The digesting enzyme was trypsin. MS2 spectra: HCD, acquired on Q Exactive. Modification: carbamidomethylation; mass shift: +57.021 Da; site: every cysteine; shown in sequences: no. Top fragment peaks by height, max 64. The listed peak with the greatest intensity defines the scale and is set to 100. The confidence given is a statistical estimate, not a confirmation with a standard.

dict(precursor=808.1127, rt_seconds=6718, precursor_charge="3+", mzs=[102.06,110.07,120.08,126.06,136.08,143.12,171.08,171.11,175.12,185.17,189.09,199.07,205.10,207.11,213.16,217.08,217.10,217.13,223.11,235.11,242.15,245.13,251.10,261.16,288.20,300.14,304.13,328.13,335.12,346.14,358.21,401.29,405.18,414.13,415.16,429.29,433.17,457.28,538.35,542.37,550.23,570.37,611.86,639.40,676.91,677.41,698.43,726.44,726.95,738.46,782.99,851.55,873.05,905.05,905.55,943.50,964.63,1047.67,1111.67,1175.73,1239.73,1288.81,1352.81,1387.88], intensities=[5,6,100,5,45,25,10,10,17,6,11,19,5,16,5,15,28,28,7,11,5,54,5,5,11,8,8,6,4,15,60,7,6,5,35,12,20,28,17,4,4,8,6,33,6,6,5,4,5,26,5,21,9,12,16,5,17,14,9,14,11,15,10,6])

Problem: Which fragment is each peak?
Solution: 102.06 -> a1; 110.07 -> imm(H); 120.08 -> imm(F); 136.08 -> imm(Y); 175.12 -> y1; 185.17 -> int LV-CO; 189.09 -> a2; 199.07 -> b2-H2O; 207.11 -> int SF-CO; 213.16 -> int LV; 217.08 -> b2; 217.10 -> int SF-H2O; 217.13 -> int PF-CO; 223.11 -> int SY-CO; 235.11 -> int SF; 242.15 -> int LQ; 245.13 -> int PF; 251.10 -> int SY; 261.16 -> int FL; 288.20 -> y2; 346.14 -> b3-H2O; 358.21 -> int PFL; 401.29 -> y3; 433.17 -> b4-H2O; 457.28 -> int PFLV; 538.35 -> y4; 570.37 -> int PFLVL; 611.86 -> y10-NH3²⁺; 639.40 -> y5; 676.91 -> y11²⁺; 677.41 -> y11²⁺ iso1; 698.43 -> int PFLVLQ; 726.44 -> y12²⁺; 726.95 -> y12²⁺ iso1; 738.46 -> y6; 782.99 -> y13²⁺; 851.55 -> y7; 873.05 -> y15-CH4SO²⁺; 905.05 -> y15²⁺; 905.55 -> y15²⁺ iso1; 964.63 -> y8; 1047.67 -> y9-CH4SO; 1111.67 -> y9; 1175.73 -> y10-CH4SO; 1239.73 -> y10; 1288.81 -> y11-CH4SO; 1352.81 -> y11; 1387.88 -> y12-CH4SO

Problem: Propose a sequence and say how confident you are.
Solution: ESFSYPFLVLQM(+15.99)LLVTHILR
Probability: 99%

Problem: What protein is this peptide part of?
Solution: Protein C-mannosyl-transferase DPY19L1 (DPY19L1, Q2PZI1), residues 213 to 232.